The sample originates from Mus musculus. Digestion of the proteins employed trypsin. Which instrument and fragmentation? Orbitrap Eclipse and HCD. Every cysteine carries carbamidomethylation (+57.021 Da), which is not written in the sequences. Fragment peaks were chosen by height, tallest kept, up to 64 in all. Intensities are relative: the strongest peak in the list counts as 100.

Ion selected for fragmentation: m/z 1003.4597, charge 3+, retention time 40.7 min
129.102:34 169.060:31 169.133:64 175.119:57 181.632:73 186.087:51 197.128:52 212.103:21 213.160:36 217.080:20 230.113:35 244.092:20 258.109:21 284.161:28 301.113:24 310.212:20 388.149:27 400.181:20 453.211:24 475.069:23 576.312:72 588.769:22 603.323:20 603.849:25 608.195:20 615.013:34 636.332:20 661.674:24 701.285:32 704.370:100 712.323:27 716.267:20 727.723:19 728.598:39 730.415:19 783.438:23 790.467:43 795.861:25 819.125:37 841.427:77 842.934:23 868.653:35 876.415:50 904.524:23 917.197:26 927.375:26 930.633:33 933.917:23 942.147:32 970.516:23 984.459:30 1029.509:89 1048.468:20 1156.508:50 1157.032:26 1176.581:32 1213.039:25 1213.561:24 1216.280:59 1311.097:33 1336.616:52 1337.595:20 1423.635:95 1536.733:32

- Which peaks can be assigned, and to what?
  169.060 b2-NH3
169.133 internal-PV-CO
175.119 y1
186.087 b2
197.128 internal-PV
212.103 internal-QT-H2O
213.160 internal-VL
217.080 internal-SE
230.113 internal-QT
244.092 internal-QD
258.109 internal-EQ
284.161 internal-SPV
301.113 b3
310.212 internal-PVL
388.149 b4
576.312 y5
704.370 y6
712.323 y12++
795.861 y14-NH3++
841.427 y7
876.415 y16++
933.917 y17++
984.459 y18++
1029.509 y9
1048.468 y19++
1156.508 y21++
1176.581 y10
1213.039 y22++
1311.097 y24++
1336.616 y11
1423.635 y12
1536.733 y13

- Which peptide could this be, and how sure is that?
  GQDSPVLSEQTDGSALSCFSTHQSNSLR (prob. 0.99)

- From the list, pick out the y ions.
  y1, y5, y6, y7, y9, y10, y11, y12, y13, y16, y17, y18, y19, y21, y22 and y24.

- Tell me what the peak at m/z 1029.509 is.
  For m/z 1029.509, the assignment is y9: the last 9 residues (STHQSNSLR), charge 1+.

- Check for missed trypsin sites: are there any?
  No site was missed.